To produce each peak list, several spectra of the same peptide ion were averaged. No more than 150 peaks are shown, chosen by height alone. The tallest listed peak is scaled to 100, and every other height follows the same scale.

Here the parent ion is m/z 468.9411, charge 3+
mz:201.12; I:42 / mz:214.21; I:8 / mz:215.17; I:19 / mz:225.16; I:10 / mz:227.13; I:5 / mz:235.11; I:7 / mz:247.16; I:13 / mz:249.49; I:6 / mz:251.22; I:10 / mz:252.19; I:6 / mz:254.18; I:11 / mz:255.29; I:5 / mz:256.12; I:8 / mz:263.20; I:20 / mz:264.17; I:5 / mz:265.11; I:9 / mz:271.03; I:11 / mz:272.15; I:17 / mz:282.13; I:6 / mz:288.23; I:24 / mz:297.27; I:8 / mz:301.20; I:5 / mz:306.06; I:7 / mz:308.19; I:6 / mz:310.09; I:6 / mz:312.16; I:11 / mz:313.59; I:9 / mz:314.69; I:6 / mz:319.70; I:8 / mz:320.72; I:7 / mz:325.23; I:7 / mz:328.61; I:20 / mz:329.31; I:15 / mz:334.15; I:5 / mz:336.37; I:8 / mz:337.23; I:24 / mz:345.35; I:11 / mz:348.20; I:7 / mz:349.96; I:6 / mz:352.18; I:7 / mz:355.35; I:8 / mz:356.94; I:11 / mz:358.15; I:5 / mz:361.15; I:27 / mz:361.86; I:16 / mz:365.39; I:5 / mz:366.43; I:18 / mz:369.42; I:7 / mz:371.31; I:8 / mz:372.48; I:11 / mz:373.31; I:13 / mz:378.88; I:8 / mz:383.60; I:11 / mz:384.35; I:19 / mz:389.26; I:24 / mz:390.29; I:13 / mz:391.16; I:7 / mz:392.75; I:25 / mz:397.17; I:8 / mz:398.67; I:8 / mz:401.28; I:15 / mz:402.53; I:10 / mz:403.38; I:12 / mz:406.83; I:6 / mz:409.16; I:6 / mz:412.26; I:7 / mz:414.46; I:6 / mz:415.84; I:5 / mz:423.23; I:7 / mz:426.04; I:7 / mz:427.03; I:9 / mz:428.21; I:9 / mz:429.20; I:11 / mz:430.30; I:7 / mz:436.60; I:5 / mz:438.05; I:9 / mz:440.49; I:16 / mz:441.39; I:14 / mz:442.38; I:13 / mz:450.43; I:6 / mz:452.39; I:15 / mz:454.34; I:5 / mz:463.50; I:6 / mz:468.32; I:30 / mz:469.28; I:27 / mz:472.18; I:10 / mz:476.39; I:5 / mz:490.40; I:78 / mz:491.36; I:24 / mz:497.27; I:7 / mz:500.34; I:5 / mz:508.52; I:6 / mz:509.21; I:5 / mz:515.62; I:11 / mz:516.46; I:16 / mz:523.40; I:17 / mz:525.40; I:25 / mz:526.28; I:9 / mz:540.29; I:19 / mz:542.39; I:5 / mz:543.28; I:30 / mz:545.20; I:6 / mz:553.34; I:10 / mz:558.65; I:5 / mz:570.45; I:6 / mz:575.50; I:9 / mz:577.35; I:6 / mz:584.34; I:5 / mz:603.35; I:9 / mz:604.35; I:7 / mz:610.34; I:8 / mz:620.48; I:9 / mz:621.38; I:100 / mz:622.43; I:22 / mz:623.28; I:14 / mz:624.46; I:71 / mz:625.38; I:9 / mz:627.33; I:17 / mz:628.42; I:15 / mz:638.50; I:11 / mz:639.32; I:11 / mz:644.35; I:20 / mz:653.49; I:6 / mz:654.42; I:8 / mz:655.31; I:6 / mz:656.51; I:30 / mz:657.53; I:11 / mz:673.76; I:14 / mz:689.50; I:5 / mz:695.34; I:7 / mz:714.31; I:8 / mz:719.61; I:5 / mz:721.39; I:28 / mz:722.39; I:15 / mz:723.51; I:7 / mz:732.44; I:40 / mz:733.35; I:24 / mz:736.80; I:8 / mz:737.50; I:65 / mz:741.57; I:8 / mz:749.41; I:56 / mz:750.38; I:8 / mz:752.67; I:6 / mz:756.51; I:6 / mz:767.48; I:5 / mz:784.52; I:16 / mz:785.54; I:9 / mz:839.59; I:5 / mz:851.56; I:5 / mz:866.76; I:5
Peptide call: KGHL[Label:13C(6)]TLQMTTLR (0.99)
PTMs: a heavy SILAC label on L4; Chemical formula: C54[13C]6H107N19O17S; Monoisotopic mass: 1403.8014 Da; Protein: Phenylalanine--tRNA ligase alpha subunit (pheS, P08312); Residues: 35-46
Peak annotations: {"288.23": "y(2)", "389.26": "y(3)", "490.40": "y(4)", "621.38": "y(5)", "749.41": "y(6)", "610.34": "y(10) 2+", "543.28": "b(5)", "656.51": "b(6)", "784.52": "b(7)", "392.75": "b(7) 2+", "603.35": "y(5)-H2O", "732.44": "y(6)-NH3", "491.36": "y(4) 13C", "622.43": "y(5) 13C", "657.53": "b(6) 13C", "733.35": "y(6)-NH3 13C", "750.38": "y(6) 13C", "785.54": "b(7) 13C"}

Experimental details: organism=Escherichia coli. The fragments were produced by HCD. Fragment m/z values are accurate only to about 0.5.